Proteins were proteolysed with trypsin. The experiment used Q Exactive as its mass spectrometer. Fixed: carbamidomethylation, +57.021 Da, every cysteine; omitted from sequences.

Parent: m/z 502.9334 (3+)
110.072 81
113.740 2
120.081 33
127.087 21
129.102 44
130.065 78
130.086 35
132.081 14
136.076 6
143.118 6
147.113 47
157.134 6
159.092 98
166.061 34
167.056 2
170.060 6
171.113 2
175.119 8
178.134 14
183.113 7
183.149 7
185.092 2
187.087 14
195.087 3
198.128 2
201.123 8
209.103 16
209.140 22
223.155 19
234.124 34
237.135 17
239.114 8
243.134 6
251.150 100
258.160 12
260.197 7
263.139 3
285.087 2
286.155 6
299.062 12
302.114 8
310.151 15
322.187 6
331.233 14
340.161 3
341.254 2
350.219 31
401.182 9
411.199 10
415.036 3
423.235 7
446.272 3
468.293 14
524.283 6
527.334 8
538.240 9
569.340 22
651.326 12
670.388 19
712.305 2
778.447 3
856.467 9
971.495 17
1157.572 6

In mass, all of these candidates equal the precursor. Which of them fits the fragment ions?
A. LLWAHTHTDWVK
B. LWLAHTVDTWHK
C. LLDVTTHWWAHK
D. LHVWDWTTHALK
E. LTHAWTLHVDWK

Chosen: D (LHVWDWTTHALK). Series b and y, matched ions: 1 for A, 2 for B, 1 for C, 12 for D and 2 for E.

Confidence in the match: 99%
Interpreted peaks: 110.072 is imm. H; 129.102 is y1-H2O; 130.086 is y1-NH3; 147.113 is y1; 159.092 is imm. W; 209.103 is HA internal; 209.140 is HV-CO internal; 223.155 is a2; 237.135 is HV internal; 239.114 is TH internal; 251.150 is b2; 258.160 is VW-CO internal; 260.197 is y2; 286.155 is VW internal; 302.114 is WD internal; 310.151 is THA internal; 322.187 is HAL internal; 331.233 is y3; 340.161 is TTH internal; 350.219 is b3; 401.182 is VWD internal; 411.199 is TTHA internal; 423.235 is THAL internal; 468.293 is y4; 538.240 is HVWD internal; 569.340 is y5; 651.326 is b5; 670.388 is y6; 856.467 is y7; 971.495 is y8; 1157.572 is y9